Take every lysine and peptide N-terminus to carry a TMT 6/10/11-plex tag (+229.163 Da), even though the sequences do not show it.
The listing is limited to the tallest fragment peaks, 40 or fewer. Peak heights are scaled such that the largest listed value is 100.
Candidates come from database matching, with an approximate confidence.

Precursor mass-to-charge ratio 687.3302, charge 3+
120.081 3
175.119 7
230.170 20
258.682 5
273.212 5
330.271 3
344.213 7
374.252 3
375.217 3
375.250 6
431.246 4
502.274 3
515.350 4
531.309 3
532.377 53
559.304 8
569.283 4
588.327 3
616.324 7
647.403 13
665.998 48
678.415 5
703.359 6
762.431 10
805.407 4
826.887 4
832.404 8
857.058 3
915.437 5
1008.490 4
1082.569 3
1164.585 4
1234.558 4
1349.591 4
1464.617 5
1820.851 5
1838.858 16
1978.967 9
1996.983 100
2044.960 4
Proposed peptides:
- NSQGSEM[+15.9949]FGDDDKR | very strong, 99%
Modifications: oxidation on M7
Chemical formula: C78[13C]8H136N22[15N]2O32S
Calculated mass: 2058.9682 Da
Share of listed intensity explained: 54%
Cleavages seen: 10 of 13
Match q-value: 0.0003
Measured neutral mass: 2058.969 Da
Peak labels:
120.081 3 "imm(F)"
175.119 7 "y1"
230.170 20 "cleaved tag"
258.682 5 "unknown"
273.212 5 "unknown"
330.271 3 "unknown"
344.213 7 "b1"
374.252 3 "unknown"
375.217 3 "unknown"
375.250 6 "unknown"
431.246 4 "b2"
502.274 3 "unknown"
515.350 4 "y2-NH3"
531.309 3 "a3"
532.377 53 "y2"
559.304 8 "b3"
569.283 4 "unknown"
588.327 3 "a4"
616.324 7 "b4"
647.403 13 "y3"
665.998 48 "precursor-CH4SO^3"
678.415 5 "unknown"
703.359 6 "b5"
762.431 10 "y4"
805.407 4 "unknown"
826.887 4 "unknown"
832.404 8 "b6"
857.058 3 "unknown"
915.437 5 "b7-CH4SO"
1008.490 4 "unknown"
1082.569 3 "unknown"
1164.585 4 "y8-CH4SO"
1234.558 4 "b10-CH4SO"
1349.591 4 "unknown"
1464.617 5 "b12-CH4SO"
1820.851 5 "unknown"
1838.858 16 "unknown"
1978.967 9 "unknown"
1996.983 100 "unknown"
2044.960 4 "unknown"

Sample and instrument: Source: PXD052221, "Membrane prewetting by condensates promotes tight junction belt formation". The sample material stems from Canis lupus familiaris. Sample details: strain: MDCK-II. The enzyme used for digestion was trypsin. Instrument of acquisition: Orbitrap Fusion Lumos.